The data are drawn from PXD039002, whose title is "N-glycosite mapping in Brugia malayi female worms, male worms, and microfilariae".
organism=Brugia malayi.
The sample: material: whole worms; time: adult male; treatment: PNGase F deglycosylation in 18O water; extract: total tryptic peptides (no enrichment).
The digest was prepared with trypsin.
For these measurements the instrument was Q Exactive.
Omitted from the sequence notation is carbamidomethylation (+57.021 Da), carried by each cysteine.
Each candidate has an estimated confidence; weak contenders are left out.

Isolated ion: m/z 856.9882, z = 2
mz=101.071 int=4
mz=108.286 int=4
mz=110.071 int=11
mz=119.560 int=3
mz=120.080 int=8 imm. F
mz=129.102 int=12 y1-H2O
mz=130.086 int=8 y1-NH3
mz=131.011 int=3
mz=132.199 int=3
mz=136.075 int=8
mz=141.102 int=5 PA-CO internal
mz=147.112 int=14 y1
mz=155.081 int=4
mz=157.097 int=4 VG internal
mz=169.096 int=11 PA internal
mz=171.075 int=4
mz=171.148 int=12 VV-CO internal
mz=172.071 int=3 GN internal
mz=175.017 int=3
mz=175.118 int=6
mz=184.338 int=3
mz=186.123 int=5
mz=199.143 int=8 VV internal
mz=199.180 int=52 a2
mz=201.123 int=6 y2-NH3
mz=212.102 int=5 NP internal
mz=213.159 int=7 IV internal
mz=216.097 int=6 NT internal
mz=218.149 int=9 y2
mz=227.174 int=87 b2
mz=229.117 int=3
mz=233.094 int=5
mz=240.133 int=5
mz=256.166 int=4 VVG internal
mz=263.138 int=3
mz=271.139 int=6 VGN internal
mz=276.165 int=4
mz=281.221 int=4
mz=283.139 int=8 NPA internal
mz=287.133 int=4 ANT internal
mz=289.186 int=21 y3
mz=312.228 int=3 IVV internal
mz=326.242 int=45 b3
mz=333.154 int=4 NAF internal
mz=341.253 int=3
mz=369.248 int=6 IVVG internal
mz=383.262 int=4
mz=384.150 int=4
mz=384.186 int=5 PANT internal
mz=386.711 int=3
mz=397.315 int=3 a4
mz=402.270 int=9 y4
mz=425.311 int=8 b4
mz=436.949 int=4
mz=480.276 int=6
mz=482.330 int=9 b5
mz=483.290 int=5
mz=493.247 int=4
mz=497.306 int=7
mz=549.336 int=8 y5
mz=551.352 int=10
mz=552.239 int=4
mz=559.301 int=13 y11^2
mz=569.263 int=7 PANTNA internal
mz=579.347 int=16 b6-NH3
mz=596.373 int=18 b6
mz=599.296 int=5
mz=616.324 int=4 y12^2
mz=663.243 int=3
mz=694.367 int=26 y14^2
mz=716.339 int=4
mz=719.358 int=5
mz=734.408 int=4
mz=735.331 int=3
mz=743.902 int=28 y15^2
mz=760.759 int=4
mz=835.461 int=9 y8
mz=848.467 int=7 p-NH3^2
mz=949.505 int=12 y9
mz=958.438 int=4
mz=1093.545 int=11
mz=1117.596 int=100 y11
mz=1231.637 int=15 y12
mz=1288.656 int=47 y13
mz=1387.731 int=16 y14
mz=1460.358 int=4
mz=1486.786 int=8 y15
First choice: IIVVGNPANTNAFIAAK 99%
PTMs: none
Chemical formula: C78H129N21O22
Precursor error: -0.2 ppm
Explained intensity: 80%
Cleavages seen: 12 of 16
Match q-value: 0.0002
Neutral mass: 1711.962 Da